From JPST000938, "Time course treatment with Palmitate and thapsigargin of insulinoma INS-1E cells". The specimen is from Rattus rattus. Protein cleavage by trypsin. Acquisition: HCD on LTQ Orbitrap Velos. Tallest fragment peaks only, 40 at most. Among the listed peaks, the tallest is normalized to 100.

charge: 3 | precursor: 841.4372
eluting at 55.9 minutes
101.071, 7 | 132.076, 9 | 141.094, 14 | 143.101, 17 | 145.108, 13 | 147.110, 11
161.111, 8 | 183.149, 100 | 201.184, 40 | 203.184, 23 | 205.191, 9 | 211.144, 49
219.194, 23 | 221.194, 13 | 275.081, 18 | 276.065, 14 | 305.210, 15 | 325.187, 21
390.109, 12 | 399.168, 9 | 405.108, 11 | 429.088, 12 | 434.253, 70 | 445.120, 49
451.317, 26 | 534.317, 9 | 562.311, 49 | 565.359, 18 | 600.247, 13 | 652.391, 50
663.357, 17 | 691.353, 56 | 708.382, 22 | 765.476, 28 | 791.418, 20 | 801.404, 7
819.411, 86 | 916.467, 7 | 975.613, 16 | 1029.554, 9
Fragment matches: 101.071: Imm-Q | 183.149: internal PL-28 | 211.144: internal PL | 275.081: internal NC[Carbamidomethyl] | 276.065: internal C[Carbamidomethyl]D | 305.210: cleaved tag | 325.187: internal PLN | 390.109: internal NC[Carbamidomethyl]D | 405.108: internal C[Carbamidomethyl]DE | 434.253: b1 | 451.317: y1 | 534.317: a2 | 562.311: b2 | 565.359: y2 | 600.247: internal PLNC[Carbamidomethyl]D | 652.391: y3 | 663.357: a3 | 691.353: b3 | 765.476: y4 | 791.418: a4 | 801.404: b4-18 | 819.411: b4 | 916.467: b5 | 975.613: y6 | 1029.554: b6
Peptide: [iTRAQ8plex]-EQEQPLNC[Carbamidomethyl]DEPILSNK[iTRAQ8plex] (confidence 0.99)
Formula: C93[13C]14H176N28[15N]2O37S; Calculated monoisotopic mass: 2521.2944 Da; Backbone bonds with an ion: 11 of 15; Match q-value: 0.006; Precursor neutral mass: 2521.290 Da; Termini: one end was not made by the enzyme